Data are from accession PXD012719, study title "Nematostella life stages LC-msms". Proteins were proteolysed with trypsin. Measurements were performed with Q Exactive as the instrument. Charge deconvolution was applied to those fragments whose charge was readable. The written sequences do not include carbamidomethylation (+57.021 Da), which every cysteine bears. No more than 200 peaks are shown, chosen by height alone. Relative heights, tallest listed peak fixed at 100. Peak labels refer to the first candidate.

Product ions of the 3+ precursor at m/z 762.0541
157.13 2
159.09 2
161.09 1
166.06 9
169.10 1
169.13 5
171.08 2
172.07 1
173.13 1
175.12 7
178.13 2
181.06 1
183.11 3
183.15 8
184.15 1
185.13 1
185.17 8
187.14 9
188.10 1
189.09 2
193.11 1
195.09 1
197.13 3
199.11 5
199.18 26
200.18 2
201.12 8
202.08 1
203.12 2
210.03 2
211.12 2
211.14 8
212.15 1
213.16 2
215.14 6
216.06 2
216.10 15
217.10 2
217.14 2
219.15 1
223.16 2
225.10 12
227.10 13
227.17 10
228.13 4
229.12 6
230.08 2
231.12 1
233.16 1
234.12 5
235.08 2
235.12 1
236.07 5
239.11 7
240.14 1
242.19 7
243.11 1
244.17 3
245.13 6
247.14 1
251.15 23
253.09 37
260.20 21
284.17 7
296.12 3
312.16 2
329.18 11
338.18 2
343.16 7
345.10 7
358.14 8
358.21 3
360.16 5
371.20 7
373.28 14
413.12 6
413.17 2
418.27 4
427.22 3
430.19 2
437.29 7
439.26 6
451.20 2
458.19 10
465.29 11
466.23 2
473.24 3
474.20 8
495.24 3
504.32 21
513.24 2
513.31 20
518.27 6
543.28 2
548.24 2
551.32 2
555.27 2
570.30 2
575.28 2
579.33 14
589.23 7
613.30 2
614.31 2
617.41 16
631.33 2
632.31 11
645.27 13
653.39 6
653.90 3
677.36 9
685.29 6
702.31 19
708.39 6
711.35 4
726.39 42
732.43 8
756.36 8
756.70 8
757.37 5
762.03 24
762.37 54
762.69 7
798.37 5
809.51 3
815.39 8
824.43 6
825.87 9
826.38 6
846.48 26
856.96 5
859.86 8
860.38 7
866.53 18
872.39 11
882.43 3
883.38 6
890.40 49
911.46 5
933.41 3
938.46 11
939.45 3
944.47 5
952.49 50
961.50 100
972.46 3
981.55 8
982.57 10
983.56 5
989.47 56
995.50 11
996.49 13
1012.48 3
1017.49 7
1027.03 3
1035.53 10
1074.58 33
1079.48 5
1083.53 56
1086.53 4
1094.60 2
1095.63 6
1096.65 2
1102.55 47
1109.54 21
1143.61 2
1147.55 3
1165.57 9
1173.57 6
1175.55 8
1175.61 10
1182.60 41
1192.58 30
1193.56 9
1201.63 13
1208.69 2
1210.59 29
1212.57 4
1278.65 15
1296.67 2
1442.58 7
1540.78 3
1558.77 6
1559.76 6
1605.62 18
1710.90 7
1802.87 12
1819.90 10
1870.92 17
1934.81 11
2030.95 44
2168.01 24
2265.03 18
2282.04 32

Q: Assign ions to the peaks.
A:
m/z 223.16: a2
m/z 251.15: b2
m/z 284.17: y2
m/z 329.18: SQL internal
m/z 338.18: b3
m/z 358.14: PEM internal
m/z 358.21: LFP internal
m/z 360.16: EMV internal
m/z 371.20: y3
m/z 466.23: b4
m/z 473.24: EMVL internal
m/z 495.24: y8 2+
m/z 518.27: y4
m/z 570.30: PEMVL internal
m/z 579.33: b5
m/z 614.31: y5-H2O
m/z 632.31: y5
m/z 708.39: b6-H2O
m/z 726.39: b6
m/z 872.39: y7-H2O
m/z 890.40: y7
m/z 952.49: b8
m/z 989.47: y8
m/z 1017.49: y17 2+
m/z 1083.53: b9
m/z 1102.55: y9
m/z 1165.57: b10-NH3
m/z 1182.60: b10
m/z 1201.63: y10
m/z 1278.65: b11-NH3
m/z 1558.77: y13

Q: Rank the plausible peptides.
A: LHSQLFPEMVLVEENFSHK
Confidence: 99%